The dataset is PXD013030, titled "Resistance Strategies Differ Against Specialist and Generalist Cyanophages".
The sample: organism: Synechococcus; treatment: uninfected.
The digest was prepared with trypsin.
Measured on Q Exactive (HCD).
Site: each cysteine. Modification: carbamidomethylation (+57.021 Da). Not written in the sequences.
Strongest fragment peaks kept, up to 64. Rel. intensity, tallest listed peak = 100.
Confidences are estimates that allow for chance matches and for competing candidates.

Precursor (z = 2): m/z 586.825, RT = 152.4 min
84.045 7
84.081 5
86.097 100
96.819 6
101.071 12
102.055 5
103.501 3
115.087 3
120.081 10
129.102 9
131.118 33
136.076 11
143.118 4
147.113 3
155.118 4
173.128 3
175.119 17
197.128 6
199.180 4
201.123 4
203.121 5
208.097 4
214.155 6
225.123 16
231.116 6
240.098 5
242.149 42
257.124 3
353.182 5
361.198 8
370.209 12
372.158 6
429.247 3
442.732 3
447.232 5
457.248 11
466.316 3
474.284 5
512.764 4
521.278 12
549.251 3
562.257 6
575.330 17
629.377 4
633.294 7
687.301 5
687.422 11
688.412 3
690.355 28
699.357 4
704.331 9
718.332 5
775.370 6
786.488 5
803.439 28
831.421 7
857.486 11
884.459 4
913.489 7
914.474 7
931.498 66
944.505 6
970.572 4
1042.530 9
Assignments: y1 +R at 175.119; y2 +W at 361.198; y3 +L at 474.284; y4 +T at 575.330; y5 +D at 690.355; y6 +I at 803.439; y7 +Q at 931.498; b2 +LQ at 242.149; b3 +Q at 370.209; y7-18 at 913.489; y7-17 at 914.474; y8-17 at 1042.530; y8-18^2+ at 521.278; b2-17 at 225.123; b3-17 at 353.182; a2 at 214.155; int QQ at 257.124; immonium Q-17 at 84.045; immonium L/I at 86.097; immonium Q at 101.071
Candidates:
1. LQQIDTLWR (0.99)
Modified residues: none
Theoretical neutral mass: 1171.6350 Da
Intensity explained: 60%
Bond coverage: 7 of 8
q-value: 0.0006
Precursor neutral mass: 1171.635 Da
Order not fixed by the main ion series: L1-Q2